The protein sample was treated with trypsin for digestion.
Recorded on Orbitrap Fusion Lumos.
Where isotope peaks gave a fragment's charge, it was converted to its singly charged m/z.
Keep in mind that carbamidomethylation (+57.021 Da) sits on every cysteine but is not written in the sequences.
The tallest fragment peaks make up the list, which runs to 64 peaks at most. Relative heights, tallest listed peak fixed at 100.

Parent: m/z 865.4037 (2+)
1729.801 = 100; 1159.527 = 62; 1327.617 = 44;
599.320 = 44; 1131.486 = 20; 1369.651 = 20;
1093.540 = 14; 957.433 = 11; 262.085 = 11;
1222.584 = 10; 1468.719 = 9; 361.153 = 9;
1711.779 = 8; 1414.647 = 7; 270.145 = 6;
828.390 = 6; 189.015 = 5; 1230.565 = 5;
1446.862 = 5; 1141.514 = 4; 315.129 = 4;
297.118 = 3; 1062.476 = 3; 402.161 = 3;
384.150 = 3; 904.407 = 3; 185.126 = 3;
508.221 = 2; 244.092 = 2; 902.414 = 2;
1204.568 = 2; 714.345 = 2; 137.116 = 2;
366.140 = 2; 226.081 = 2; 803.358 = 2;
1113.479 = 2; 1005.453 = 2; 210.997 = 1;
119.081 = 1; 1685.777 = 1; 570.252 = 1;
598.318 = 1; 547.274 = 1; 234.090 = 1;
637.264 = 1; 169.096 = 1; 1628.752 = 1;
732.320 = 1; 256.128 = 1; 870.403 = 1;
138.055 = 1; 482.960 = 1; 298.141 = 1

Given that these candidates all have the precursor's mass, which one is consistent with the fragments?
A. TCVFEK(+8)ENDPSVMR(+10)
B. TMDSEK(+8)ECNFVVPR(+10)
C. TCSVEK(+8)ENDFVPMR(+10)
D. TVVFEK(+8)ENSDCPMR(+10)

A
b and y ions matched to peaks: 18 for A, 2 for B, 5 for C and 3 for D.

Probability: 0.99
Labelled peaks: 185.126 -> y1, 599.320 -> y5, 714.345 -> y6, 828.390 -> y7, 957.433 -> y8, 1093.540 -> y9, 547.274 -> y9²⁺, 1222.584 -> y10, 1369.651 -> y11, 1468.719 -> y12, 1628.752 -> y13, 262.085 -> b2, 361.153 -> b3, 508.221 -> b4, 637.264 -> b5, 902.414 -> b7, 1131.486 -> b9, 1414.647 -> b12, 1204.568 -> y10-H2O, 1113.479 -> b9-H2O, 234.090 -> a2, 1729.801 -> prec